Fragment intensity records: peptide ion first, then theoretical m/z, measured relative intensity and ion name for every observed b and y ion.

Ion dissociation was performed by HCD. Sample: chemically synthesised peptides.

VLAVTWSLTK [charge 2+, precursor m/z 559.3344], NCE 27
(147.113, 1) <y1+>
(213.160, 41) <b2+>
(248.160, 2) <y2+>
(284.197, 23) <b3+>
(361.245, 2) <y3+>
(368.205, 1) <y6++>
(383.265, 3) <b4+>
(448.277, 5) <y4+>
(509.800, 2) <y9++>
(634.356, 10) <y5+>
(735.404, 35) <y6+>
(834.472, 27) <y7+>
(905.509, 100) <y8+>
(1018.593, 10) <y9+>

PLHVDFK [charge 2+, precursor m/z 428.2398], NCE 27
(147.113, 22) <y1+>
(211.144, 16) <b2+>
(281.653, 2) <b5++>
(294.181, 100) <y2+>
(323.171, 30) <y5++>
(348.203, 18) <b3+>
(379.713, 11) <y6++>
(409.208, 16) <y3+>
(447.271, 6) <b4+>
(508.277, 18) <y4+>
(562.298, 56) <b5+>
(645.336, 67) <y5+>
(709.367, 4) <b6+>
(758.420, 24) <y6+>

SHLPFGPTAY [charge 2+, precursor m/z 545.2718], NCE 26
(182.081, 100) <y1+>
(225.098, 15) <b2+>
(253.118, 68) <y2+>
(320.166, 3) <b6++>
(338.182, 39) <b3+>
(354.166, 4) <y3+>
(368.692, 10) <b7++>
(419.216, 30) <b8++>
(435.235, 2) <b4+>
(451.219, 15) <y4+>
(454.735, 18) <b9++>
(508.240, 15) <y5+>
(582.303, 28) <b5+>
(639.325, 50) <b6+>
(655.309, 2) <y6+>
(736.378, 5) <b7+>
(752.361, 11) <y7+>
(837.425, 63) <b8+>
(865.445, 5) <y8+>
(908.462, 75) <b9+>

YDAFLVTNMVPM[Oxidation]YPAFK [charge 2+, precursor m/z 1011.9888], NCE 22
(147.113, 3) <y1+>
(279.098, 2) <b2+>
(294.181, 2) <y2+>
(350.135, 8) <b3+>
(462.271, 25) <y4+>
(497.203, 8) <b4+>
(610.287, 14) <b5+>
(625.334, 3) <y5+>
(709.356, 19) <b6+>
(772.370, 2) <y6+>
(810.403, 6) <b7+>
(869.423, 100) <y7+>
(924.446, 4) <b8+>
(968.491, 22) <y8+>
(1055.487, 16) <b9+>
(1099.531, 11) <y9+>
(1154.555, 26) <b10+>
(1213.574, 14) <y10+>
(1251.608, 2) <b11+>
(1314.622, 39) <y11+>
(1398.643, 1) <b12+>
(1413.691, 17) <y12+>
(1526.775, 6) <y13+>
(1561.707, 3) <b13+>

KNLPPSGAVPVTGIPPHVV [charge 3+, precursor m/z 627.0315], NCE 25
(118.086, 19) <y1+>
(274.663, 12) <y5++>
(383.216, 12) <b8++>
(432.751, 19) <b9++>
(481.277, 12) <b10++>
(508.300, 81) <y10++>
(530.811, 6) <b11++>
(548.319, 100) <y5+>
(581.335, 6) <b12++>
(609.846, 12) <b13++>
(666.388, 12) <b14++>
(718.425, 19) <y7+>
(765.425, 31) <b8+>
(819.472, 25) <y8+>
(864.494, 69) <b9+>
(1015.594, 38) <y10+>
(1218.684, 6) <b13+>

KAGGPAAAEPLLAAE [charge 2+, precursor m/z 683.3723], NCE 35
(148.060, 58) <y1+>
(200.139, 2) <b2+>
(219.098, 61) <y2+>
(290.135, 12) <y3+>
(312.677, 3) <b8++>
(314.182, 2) <b4+>
(377.198, 12) <b9++>
(403.219, 4) <y4+>
(411.235, 5) <b5+>
(425.725, 66) <b10++>
(482.272, 28) <b6+>
(538.809, 11) <b12++>
(553.309, 20) <b7+>
(574.327, 2) <b13++>
(613.356, 4) <y6+>
(624.346, 21) <b8+>
(753.389, 74) <b9+>
(850.442, 3) <b10+>
(963.526, 100) <b11+>
(1076.610, 15) <b12+>
(1147.647, 8) <b13+>

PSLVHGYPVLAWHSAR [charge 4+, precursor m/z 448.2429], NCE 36
(175.119, 26) <y1+>
(185.092, 10) <b2+>
(235.627, 36) <y4++>
(246.156, 11) <y2+>
(267.655, 52) <b5++>
(296.166, 32) <b6++>
(298.176, 23) <b3+>
(328.667, 17) <y5++>
(333.188, 78) <y3+>
(346.194, 3) <y9+++>
(377.698, 25) <b7++>
(397.245, 19) <b4+>
(420.727, 14) <y7++>
(426.224, 16) <b8++>
(465.242, 5) <y12+++>
(470.247, 100) <y4+>
(475.758, 2) <b9++>
(518.788, 16) <y9++>
(534.303, 2) <b5+>
(591.325, 23) <b6+>
(656.326, 69) <y5+>
(727.363, 85) <y6+>
(754.388, 33) <b7+>
(840.448, 78) <y7+>
(939.516, 19) <y8+>
(950.509, 17) <b9+>
(1036.569, 22) <y9+>
(1063.594, 2) <b10+>
(1199.632, 2) <y10+>
(1256.653, 2) <y11+>

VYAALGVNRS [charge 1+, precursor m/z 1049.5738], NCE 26
(262.151, 11) <y2+>
(334.176, 16) <b3+>
(376.194, 11) <y3+>
(405.213, 23) <b4+>
(518.297, 18) <b5+>
(532.284, 17) <y5+>
(575.319, 34) <b6+>
(645.368, 13) <y6+>
(674.387, 35) <b7+>
(787.442, 10) <y8+>
(788.430, 12) <b8+>
(944.531, 100) <b9+>

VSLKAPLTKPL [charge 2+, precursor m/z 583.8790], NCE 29
(132.102, 10) <y1+>
(187.108, 6) <b2+>
(229.155, 100) <y2+>
(357.250, 4) <y3+>
(428.287, 8) <b4+>
(434.287, 2) <y8++>
(490.829, 4) <y9++>
(499.324, 21) <b5+>
(518.332, 5) <b10++>
(534.345, 7) <y10++>
(668.434, 14) <y6+>
(709.461, 3) <b7+>
(739.471, 10) <y7+>
(810.508, 12) <b8+>
(938.603, 27) <b9+>

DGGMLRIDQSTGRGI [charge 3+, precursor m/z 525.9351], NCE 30
(132.102, 5) <y1+>
(173.056, 25) <b2+>
(189.123, 3) <y2+>
(230.077, 37) <b3+>
(315.655, 3) <b6++>
(345.224, 2) <y3+>
(361.118, 6) <b4+>
(402.246, 21) <y4+>
(503.294, 29) <y5+>
(551.802, 34) <y10++>
(590.326, 46) <y6+>
(608.344, 100) <y11++>
(630.303, 5) <b6+>
(673.864, 38) <y12++>
(702.375, 83) <y13++>
(718.384, 17) <y7+>
(730.886, 15) <y14++>
(743.387, 6) <b7+>
(833.411, 6) <y8+>
(858.414, 11) <b8+>
(946.495, 3) <y9+>
(986.472, 4) <b9+>

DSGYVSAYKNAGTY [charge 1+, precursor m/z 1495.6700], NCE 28
(423.151, 17) <b4+>
(522.219, 17) <b5+>
(525.230, 3) <y5+>
(609.251, 10) <b6+>
(653.325, 100) <y6+>
(680.289, 32) <b7+>
(816.389, 71) <y7+>
(843.352, 48) <b8+>
(887.426, 26) <y8+>
(971.447, 14) <b9+>
(974.458, 62) <y9+>
(1073.526, 18) <y10+>
(1085.490, 68) <b10+>
(1156.527, 84) <b11+>
(1213.548, 17) <b12+>
(1236.589, 4) <y11+>
(1293.611, 10) <y12+>
(1314.596, 27) <b13+>
(1380.643, 26) <y13+>

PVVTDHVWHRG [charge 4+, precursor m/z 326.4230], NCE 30
(197.128, 21) <b2+>
(232.140, 19) <y2+>
(264.474, 9) <y6+++>
(278.143, 5) <y4++>
(296.197, 4) <b3+>
(369.199, 45) <y3+>
(396.207, 35) <y6++>
(453.720, 10) <y7++>
(504.244, 25) <y8++>
(512.271, 2) <b5+>
(553.778, 14) <y9++>
(555.279, 100) <y4+>
(654.347, 53) <y5+>
(791.406, 8) <y6+>
(906.433, 4) <y7+>
(1007.481, 2) <y8+>

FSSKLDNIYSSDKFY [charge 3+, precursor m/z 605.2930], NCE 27
(182.081, 18) <y1+>
(235.108, 11) <b2+>
(329.150, 8) <y2+>
(330.155, 2) <y5++>
(373.671, 6) <y6++>
(396.698, 17) <b7++>
(450.235, 4) <b4+>
(453.240, 11) <b8++>
(455.203, 18) <y7++>
(457.245, 11) <y3+>
(534.772, 2) <b9++>
(563.319, 4) <b5+>
(572.271, 10) <y4+>
(578.288, 3) <b10++>
(659.304, 31) <y5+>
(678.346, 7) <b6+>
(743.365, 4) <b13++>
(746.336, 100) <y6+>
(790.386, 10) <y13++>
(792.389, 96) <b7+>
(816.899, 9) <b14++>
(833.902, 10) <y14++>
(905.473, 76) <b8+>
(909.399, 64) <y7+>
(1022.483, 1) <y8+>
(1068.536, 3) <b9+>
(1357.627, 1) <b12+>